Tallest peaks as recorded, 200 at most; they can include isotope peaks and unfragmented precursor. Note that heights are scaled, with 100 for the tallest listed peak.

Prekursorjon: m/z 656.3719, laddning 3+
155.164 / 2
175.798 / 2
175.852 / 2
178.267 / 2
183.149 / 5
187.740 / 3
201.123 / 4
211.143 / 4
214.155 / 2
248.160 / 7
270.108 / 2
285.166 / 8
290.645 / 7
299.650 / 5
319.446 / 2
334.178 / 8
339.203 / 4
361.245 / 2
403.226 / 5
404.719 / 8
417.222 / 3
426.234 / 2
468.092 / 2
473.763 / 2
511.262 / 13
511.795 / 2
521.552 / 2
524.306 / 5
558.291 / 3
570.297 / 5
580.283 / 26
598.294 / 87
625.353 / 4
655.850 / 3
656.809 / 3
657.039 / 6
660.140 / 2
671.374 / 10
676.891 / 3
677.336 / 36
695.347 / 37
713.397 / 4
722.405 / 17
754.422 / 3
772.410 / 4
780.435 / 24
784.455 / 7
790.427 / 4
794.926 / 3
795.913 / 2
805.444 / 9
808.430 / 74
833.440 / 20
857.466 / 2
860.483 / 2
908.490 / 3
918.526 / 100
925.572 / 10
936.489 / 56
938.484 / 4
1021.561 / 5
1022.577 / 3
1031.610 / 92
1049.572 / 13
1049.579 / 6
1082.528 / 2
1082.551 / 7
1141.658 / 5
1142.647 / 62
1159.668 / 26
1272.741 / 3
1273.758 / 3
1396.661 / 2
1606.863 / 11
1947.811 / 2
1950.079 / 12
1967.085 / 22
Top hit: RQPESPLQLLT[-18.0106]PTYITK
ID confidence: fairly high
Modifications: dehydration on T11
Elemental formula: C90H147N23O26
Precursor mass error: +2.6 ppm
Explained intensity: 83%
Bonds covered: 13 of 16
Protein match: Sentrin-specific protease 8 (Senp8, Q9D2Z4)
Position in protein: 181-197
Protein's organism: Mus musculus
Observed mass: 1966.094 Da
Stretches of unproven order: R1-Q2, P3-E4, T16-K17
Assignments: y2 248.160, y3 361.245, y4 524.306, y5 625.353, y6 722.405, y7 805.444, y7^2 403.226, y8 918.526, y9 1031.610, y10 1159.668, y11 1272.741, b2 285.166, b4 511.262, b5 598.294, b5^2 299.650, b6 695.347, b7 808.430, b7^2 404.719, b8 936.489, b9 1049.572, b14 1606.863, b15^2 860.483, y10-18 1141.658, y10-17 1142.647, y12-17^2 676.891, b5-18 580.283, b5-18^2 290.645, b6-18 677.336, b7-18 790.427, b13-18^2 713.397, b14-18^2 794.926, a5 570.297, a7 780.435, a8 908.490, precursor 1967.085, PL-28 internal 183.149, PL internal 211.143, PLQ internal 339.203, SPLQ internal 426.234

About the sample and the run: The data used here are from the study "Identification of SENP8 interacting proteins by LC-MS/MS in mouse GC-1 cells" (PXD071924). The sample is from Mus musculus. The sample: strain: GC-1 spermatogonial cell line; material: cell lysate; genotype: Flag-SENP8 overexpression; extract: anti-Flag immunoprecipitation, in-gel digest. Proteins were proteolysed with trypsin. Note that the instrument was Orbitrap Fusion Lumos. Multiply charged fragments may be listed at their singly charged m/z, since the data were charge-deconvoluted.